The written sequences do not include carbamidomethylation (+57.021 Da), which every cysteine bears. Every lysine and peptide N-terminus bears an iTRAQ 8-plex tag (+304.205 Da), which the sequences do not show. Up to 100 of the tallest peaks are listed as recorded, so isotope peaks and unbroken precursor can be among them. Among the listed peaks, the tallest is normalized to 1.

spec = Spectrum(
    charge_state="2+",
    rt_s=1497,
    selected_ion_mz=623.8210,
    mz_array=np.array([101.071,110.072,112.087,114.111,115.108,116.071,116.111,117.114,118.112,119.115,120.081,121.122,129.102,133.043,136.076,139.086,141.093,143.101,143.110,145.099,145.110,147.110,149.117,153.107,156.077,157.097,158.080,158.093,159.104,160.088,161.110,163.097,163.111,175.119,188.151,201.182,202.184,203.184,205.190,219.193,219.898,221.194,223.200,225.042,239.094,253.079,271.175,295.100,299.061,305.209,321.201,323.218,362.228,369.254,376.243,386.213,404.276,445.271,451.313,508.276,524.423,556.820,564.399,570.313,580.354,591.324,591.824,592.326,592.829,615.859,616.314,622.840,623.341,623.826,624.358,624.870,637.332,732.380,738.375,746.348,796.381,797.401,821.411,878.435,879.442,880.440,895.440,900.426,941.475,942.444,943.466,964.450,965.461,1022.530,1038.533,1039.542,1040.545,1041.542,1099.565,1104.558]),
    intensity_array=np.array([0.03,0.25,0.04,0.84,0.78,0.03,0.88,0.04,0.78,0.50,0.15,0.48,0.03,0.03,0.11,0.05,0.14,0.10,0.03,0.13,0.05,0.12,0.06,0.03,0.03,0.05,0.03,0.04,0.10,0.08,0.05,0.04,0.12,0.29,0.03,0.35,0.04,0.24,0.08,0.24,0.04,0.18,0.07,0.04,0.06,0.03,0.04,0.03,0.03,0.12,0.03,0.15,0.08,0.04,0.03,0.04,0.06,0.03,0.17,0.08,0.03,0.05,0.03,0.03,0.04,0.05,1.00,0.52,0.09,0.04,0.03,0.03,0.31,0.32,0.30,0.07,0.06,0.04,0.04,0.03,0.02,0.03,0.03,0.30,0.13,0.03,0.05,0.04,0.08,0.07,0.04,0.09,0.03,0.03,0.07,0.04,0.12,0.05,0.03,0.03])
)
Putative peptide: GM(+15.99)TEGYLR, very likely
Share of listed intensity explained: 54% | From protein: Putative la protein-like (C7M84_008248, A0A3R7R0A4) | Location: 280-287 | Observed mass: 1245.627 Da | Stretches of unproven order: E4-G5, Y6-L7
Annotated peaks: 175.119 y1, 637.332 y5, 738.375 y6, 362.228 b1, 796.381 b5, 158.093 y1-NH3, 271.175 y2-NH3, 821.411 y7-CH4SO, 445.271 b2-CH4SO, 732.380 b5-CH4SO, 895.440 b6-CH4SO, 591.824 parent-CH4SO++, 623.826 parent++, 112.087 imm(R-NH3), 136.076 imm(Y), 114.111 tag reporter, 115.108 tag reporter, 116.111 tag reporter, 117.114 tag reporter, 118.112 tag reporter, 119.115 tag reporter, 121.122 tag reporter, 592.326 parent-CH4SO++ isotope, 592.829 parent-CH4SO++ 2nd isotope

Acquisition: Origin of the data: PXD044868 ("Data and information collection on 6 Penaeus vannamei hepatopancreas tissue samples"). The biological source of the sample is Penaeus vannamei. Sample details: material: hepatopancreas; treatment: white spot syndrome virus infection; time: 12 h post infection. The digesting enzyme was trypsin. Source instrument: Q Exactive HF.